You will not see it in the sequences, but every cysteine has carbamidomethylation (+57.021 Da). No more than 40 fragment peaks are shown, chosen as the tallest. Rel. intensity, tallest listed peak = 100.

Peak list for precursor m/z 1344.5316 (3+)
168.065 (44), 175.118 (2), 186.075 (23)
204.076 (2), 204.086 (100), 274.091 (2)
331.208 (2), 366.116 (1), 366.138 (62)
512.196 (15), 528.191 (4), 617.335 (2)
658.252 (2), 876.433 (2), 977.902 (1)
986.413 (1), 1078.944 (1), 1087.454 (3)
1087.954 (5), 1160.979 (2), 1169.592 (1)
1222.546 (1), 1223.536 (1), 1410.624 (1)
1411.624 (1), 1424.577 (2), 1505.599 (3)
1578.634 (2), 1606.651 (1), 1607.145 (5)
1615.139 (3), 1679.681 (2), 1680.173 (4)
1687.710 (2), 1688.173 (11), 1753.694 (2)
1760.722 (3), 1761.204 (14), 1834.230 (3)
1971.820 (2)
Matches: unknown
Neutral mass: 4030.573 Da

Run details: Proteins were cut into peptides with trypsin. Fragmentation = HCD.